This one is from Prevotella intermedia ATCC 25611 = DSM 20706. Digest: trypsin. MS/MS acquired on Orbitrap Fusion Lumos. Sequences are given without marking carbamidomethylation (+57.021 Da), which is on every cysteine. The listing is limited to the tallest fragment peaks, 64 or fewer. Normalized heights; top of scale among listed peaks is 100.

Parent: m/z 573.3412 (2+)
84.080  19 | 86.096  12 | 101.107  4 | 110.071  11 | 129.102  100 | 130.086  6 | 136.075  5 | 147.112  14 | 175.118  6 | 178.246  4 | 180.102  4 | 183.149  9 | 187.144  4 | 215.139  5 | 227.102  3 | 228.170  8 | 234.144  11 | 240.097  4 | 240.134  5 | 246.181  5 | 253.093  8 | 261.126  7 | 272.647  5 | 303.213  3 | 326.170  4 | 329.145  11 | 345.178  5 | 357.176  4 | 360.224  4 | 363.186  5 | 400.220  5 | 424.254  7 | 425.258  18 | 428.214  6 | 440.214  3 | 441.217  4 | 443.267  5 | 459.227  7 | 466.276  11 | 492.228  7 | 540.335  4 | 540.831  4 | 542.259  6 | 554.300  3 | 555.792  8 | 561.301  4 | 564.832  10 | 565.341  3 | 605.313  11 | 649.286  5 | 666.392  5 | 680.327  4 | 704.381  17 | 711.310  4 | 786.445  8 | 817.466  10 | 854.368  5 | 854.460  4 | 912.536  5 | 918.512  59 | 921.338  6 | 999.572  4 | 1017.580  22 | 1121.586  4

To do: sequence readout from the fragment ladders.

Taking the precursor at m/z 573.3412 with its charge of 2+, we get a neutral mass of 1144.668 Da.

Starting from water plus a proton (19.018), the y series reads from the C-terminus:
y1 147.112: +128.094 = K
y2 234.144: +87.032 = S
y3 363.186: +129.042 = E
y4 492.228: +129.042 = E
y5 605.313: +113.085 = L/I
y6 704.381: +99.068 = V
y7 817.466: +113.085 = L/I
y8 918.512: +101.046 = T
y9 1017.580: +99.068 = V
How far from the last y ion to MH+? 128.10 = K

b ions in order from the N-terminus, measured from a proton (1.007):
b2 228.170: +227.163 = a gap consistent with K + V
b? 912.536: +684.366 = a stretch that the mass alone does not identify
b? 999.572: +87.036 = S
Mass difference, last b ion to MH+ minus H2O: 128.09 = K

The peptide assignment is KVTIVLEESK, for which the calculated mass is 1144.670 Da. Caveat: nothing in these steps tells L from I.

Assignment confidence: 99%
Peaks accounted for: y1 = 147.112, y2 = 234.144, y3 = 363.186, y4 = 492.228, y5 = 605.313, y6 = 704.381, y7 = 817.466, y8 = 918.512, y9 = 1017.580, b2 = 228.170, b8 = 912.536, b9 = 999.572, y1-H2O = 129.102, y1-NH3 = 130.086, y3-H2O = 345.178, a1 = 101.107, precursor-NH3^2+ = 564.832, imm(K-NH3) = 84.080, imm(L/I) = 86.096